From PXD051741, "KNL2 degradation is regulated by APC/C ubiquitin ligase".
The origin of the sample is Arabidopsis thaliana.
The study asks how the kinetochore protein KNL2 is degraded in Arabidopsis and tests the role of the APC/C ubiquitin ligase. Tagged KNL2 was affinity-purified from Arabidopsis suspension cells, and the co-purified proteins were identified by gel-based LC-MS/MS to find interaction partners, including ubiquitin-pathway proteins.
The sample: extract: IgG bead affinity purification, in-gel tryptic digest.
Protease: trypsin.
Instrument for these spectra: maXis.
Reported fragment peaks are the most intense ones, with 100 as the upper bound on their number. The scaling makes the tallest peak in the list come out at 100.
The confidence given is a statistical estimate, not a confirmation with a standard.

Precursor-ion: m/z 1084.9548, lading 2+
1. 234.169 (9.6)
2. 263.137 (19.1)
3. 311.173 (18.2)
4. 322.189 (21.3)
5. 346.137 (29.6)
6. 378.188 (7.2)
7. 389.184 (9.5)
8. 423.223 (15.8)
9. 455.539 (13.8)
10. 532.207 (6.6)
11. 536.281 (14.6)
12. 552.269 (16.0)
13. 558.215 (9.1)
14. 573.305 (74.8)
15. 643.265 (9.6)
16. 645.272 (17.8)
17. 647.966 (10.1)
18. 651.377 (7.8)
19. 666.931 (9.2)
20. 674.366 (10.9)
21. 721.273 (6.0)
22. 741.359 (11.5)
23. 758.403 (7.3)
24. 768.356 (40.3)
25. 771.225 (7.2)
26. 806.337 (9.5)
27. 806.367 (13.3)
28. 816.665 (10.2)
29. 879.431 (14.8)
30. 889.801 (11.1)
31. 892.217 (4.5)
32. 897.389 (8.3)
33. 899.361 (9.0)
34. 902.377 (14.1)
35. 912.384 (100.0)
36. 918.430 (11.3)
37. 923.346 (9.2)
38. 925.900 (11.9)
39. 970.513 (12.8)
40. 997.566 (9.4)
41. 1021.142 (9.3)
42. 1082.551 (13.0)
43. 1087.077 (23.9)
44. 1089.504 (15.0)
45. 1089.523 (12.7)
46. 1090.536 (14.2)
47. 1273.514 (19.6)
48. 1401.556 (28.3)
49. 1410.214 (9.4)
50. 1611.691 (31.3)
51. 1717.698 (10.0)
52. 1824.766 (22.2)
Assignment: [Delta:H(2)C(2)]-DGFPDPIEGMDSC[Carbamidomethyl]WDVFR, 0.35
Precursor neutral mass: 2167.895 Da
What each peak is: y2 at 322.189; b3 at 346.137; internal-PDPI at 423.223; y4 at 536.281; b5 at 558.215; b7 at 768.356; y13^2 at 806.337; b8 at 897.389; y15^2 at 912.384; y11 at 1401.556; y13 at 1611.691